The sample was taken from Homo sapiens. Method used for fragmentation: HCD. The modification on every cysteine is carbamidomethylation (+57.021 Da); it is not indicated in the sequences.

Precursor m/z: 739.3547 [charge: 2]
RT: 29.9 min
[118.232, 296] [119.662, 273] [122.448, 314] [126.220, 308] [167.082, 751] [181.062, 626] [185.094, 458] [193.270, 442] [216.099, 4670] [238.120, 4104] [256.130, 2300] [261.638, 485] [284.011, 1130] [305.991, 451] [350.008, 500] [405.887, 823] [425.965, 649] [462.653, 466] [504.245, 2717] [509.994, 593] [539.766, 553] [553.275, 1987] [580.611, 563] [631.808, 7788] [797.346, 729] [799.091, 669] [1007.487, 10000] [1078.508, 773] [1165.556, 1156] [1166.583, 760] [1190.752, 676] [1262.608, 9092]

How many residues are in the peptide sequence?
Residues: 13.

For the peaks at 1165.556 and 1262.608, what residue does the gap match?
Delta = 97.052; match: proline (P) (residue mass 97.053).

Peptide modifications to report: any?
No, there is none to report.

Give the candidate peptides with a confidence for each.
  SQPSAPLEDQSYR	99%

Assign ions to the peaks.
- 167.082: int(PS-H2O)
- 185.094: int(PS)
- 216.099: b2+
- 238.120: int(PSA-H2O)
- 256.130: int(PSA)
- 504.245: y8++
- 539.766: y9++
- 553.275: y4+
- 631.808: y11++
- 797.346: y6+
- 1007.487: y8+
- 1165.556: y10+
- 1262.608: y11+

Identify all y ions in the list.
y4, y6, y8, y9, y10 and y11.

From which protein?
IQ domain-containing protein C (IQCC, Q4KMZ1), residues 222 to 234.